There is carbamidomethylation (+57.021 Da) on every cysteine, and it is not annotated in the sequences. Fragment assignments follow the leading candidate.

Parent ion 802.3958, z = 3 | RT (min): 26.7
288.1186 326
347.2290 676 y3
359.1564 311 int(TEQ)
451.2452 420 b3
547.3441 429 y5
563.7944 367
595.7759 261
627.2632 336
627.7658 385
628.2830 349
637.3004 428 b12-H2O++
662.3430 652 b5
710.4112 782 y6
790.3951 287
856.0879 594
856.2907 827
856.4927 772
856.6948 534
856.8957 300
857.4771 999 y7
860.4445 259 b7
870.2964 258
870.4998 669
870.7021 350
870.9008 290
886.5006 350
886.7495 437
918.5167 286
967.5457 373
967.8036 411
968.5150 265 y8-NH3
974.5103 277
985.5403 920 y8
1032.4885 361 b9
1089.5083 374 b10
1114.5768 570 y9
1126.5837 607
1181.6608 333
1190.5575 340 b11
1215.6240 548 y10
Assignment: FFRPNPTGDGTTEQFYTVSIK, confident
Modifications: none | Formula: C110H161N27O34 | Monoisotopic mass: 2404.1699 Da | Mass error: -1.8 ppm | Protein: Protein ImpD (MXAN_4809, Q1D303) | Position in protein: 89-109

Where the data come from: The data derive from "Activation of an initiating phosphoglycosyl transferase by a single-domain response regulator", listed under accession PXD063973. Taxonomy: Myxococcus xanthus DK 1622. The sample: strain: DK1622 background; material: cells. Digest: trypsin. Peptides were fragmented with HCD and the spectra were recorded on Orbitrap Exploris 480.